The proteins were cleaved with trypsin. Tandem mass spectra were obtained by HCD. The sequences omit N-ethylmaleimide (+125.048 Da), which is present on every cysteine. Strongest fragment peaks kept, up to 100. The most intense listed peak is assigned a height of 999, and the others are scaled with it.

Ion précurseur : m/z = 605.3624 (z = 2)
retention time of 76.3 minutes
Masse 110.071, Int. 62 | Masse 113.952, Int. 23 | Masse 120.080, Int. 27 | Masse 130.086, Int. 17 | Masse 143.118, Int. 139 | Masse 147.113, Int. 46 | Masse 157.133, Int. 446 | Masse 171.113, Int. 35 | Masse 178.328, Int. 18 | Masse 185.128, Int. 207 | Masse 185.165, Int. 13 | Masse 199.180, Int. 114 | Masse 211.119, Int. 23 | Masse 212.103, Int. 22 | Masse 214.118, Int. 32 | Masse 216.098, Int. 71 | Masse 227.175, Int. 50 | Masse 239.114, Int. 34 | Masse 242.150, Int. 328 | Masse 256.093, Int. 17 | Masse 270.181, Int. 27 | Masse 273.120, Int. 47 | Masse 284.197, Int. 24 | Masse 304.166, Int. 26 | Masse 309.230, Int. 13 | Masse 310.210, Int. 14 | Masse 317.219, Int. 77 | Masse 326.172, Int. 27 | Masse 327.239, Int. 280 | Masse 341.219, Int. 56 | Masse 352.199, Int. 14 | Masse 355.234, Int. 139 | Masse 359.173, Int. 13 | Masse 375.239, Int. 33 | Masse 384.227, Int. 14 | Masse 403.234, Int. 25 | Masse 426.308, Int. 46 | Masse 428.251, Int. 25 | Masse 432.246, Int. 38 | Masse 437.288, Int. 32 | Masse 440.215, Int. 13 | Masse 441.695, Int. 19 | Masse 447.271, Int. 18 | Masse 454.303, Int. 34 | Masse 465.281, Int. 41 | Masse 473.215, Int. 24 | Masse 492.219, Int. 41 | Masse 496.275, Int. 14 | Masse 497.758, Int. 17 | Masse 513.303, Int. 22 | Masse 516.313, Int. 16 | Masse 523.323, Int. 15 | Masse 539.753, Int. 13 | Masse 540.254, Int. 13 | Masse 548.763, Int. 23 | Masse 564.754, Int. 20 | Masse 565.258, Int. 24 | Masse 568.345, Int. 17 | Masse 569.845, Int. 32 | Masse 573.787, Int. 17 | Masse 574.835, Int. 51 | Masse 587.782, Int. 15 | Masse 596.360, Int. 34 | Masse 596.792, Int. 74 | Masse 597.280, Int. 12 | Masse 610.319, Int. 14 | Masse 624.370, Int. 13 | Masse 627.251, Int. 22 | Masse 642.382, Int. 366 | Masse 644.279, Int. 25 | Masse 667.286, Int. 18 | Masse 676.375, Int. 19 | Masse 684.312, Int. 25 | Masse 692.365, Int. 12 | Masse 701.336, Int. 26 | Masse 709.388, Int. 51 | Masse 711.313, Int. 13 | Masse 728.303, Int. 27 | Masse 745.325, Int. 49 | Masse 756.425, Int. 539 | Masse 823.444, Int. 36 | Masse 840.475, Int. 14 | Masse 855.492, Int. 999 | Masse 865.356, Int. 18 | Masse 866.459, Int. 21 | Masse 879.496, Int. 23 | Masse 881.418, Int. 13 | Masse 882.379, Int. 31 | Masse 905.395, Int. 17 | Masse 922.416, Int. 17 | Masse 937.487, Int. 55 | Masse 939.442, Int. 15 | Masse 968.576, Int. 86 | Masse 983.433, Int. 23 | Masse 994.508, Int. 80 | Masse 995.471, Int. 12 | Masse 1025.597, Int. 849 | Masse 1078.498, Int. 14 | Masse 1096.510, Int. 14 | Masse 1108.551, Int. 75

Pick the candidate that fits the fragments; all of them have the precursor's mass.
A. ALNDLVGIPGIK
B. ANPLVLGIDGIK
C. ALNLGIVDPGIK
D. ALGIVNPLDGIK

Selected: D, ALGIVNPLDGIK. The number of matched b and y ions is 6 for A, 4 for B, 6 for C and 16 for D.

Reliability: very high
Peak labels: 147.113 (y1), 317.219 (y3), 432.246 (y4), 642.382 (y6), 756.425 (y7), 855.492 (y8), 428.251 (y8++), 968.576 (y9), 1025.597 (y10), 513.303 (y10++), 569.845 (y11++), 185.128 (b2), 242.150 (b3), 355.234 (b4), 454.303 (b5), 568.345 (b6), 130.086 (y1-NH3), 624.370 (y6-H2O), 157.133 (a2), 327.239 (a4), 426.308 (a5), 596.360 (p-H2O++), 143.118 (int(LG-CO)), 171.113 (int(LG)), 212.103 (int(NP)), 214.118 (int(VN)), 270.181 (int(GIV)), 284.197 (int(LGI)), 326.172 (int(PLD)), 384.227 (int(GIVN)), 440.215 (int(NPLD)), 496.275 (int(PLDGI))